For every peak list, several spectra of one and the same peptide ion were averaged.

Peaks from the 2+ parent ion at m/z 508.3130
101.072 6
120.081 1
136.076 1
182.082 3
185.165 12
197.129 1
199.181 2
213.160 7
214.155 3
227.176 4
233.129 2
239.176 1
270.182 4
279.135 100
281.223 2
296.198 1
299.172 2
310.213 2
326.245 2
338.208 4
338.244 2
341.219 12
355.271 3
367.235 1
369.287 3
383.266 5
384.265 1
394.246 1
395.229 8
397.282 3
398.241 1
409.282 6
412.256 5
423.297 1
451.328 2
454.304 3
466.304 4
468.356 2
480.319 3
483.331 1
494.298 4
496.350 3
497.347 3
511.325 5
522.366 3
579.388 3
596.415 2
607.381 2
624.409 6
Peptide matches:
1) VLQLLGLPY, 98%
Theoretical neutral mass: 1014.6114 Da
Matched intensity: 65%
Cleavages seen: 6 of 8
Source protein: Serine--tRNA ligase (serS, P0A8L1)
Residues: 315-323
Taxon: Escherichia coli
Peak annotations: 101.072 immonium Q, 136.076 immonium Y, 182.082 y1, 185.165 a2, 199.181 internal-LL-CO, 213.160 b2, 227.176 internal-LL, 279.135 y2, 341.219 b3, 397.282 internal-LLGL, 412.256 internal-QLLG, 454.304 b4, 596.415 a6, 607.381 b6-NH3, 624.409 b6

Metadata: Sample source (organism): Escherichia coli. Fragmented by HCD.